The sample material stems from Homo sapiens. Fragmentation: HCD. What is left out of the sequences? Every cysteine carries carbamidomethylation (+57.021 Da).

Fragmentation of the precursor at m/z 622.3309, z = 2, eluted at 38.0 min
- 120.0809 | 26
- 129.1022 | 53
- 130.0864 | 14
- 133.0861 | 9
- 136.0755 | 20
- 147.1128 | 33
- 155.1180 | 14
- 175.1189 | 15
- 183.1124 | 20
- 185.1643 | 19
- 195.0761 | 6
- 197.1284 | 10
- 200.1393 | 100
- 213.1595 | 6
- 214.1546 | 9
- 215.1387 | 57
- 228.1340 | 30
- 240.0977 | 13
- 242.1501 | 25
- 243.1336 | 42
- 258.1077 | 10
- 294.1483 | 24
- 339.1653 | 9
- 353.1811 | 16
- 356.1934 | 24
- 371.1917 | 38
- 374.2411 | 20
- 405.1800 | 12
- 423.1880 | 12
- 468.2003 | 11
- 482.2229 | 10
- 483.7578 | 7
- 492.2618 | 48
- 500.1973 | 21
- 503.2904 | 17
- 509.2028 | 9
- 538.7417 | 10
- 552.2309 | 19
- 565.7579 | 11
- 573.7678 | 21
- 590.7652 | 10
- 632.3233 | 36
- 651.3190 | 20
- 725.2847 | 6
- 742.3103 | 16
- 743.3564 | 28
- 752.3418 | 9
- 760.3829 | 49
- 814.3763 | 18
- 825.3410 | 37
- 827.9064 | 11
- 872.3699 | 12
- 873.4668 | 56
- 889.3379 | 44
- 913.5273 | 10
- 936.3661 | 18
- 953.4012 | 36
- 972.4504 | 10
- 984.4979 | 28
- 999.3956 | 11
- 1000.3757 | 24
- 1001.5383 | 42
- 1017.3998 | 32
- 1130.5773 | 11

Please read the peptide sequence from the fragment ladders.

The neutral mass is 1242.647 Da for the 2+ precursor at m/z 622.3309.

Reading from the C-terminal end, the y series starts at water plus a proton (19.018):
y1 147.1128: +128.0950 = K
y3 374.2411: +227.1283 = maybe A + R, or L/I + N, or Q + V; order not shown
y5 632.3233: +258.0822 = tentatively E + E
y6 760.3829: +128.0596 = Q
y7 873.4668: +113.0839 = L/I
y8 1001.5383: +128.0715 = Q
y9 1130.5773: +129.0390 = E
The whole peptide (MH+) lies 113.08 above the last y ion, matching L/I

The b ions, taken from the N-terminus, build up from a proton (1.007):
b2 243.1336: +242.1263 = maybe E + L/I, or K + N; order not shown
b3 371.1917: +128.0581 = Q

Result: LEQLQ(258.0822 Da)(227.1283 Da)K, incomplete where a mass is shown. Any L could be I.

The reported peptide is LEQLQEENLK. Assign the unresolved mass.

258.0822 Da is EE, whose residues add up to 258.085.
227.1283 Da is NL, whose residues add up to 227.127.
The whole peptide comes to 1242.646 Da, against 1242.647 measured.

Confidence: 99%
Fragment assignments:
y1-H2O+	129.1022
y1-NH3+	130.0864
y1+	147.1128
a2+	215.1387
b2+	243.1336
b3-H2O+	353.1811
b3+	371.1917
y3+	374.2411
y8-H2O++	492.2618
y5+	632.3233
y6-NH3+	743.3564
y6+	760.3829
y7+	873.4668
y8-NH3+	984.4979
y8+	1001.5383
y9+	1130.5773